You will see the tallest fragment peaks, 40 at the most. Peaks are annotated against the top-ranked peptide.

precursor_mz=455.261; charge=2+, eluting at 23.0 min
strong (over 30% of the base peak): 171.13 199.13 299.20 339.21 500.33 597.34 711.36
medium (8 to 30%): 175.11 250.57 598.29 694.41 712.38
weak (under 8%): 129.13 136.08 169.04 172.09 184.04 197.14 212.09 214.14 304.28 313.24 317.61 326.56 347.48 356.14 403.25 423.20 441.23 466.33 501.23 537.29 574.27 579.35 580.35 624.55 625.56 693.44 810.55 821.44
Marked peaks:
y1: 175.11
y2: 304.28
y3: 403.25
y4: 500.33
y4 2+: 250.57
y5: 597.34
y5 2+: 299.20
y6: 711.36
y7: 810.55
b2: 199.13
b3: 313.24
y5-H2O: 579.35
y5-NH3: 580.35
y6-H2O: 693.44
y6-NH3: 694.41
a2: 171.13
y4 M+1: 501.23
y5 M+1: 598.29
y6 M+1: 712.38
Assignment: VVNPPVER
Probability correct: 0.99
Elemental formula: C40H68N12O12 | Theoretical neutral mass: 908.5080 Da | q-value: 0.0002

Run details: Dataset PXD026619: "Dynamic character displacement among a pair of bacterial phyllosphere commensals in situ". The study covers Rhizobium sp. Leaf68 and Sphingomonas sp. Leaf257. The digesting enzyme was trypsin. Spectra were recorded on Orbitrap Fusion using HCD fragmentation. Fragment masses are of low resolution, good to about 0.5 m/z.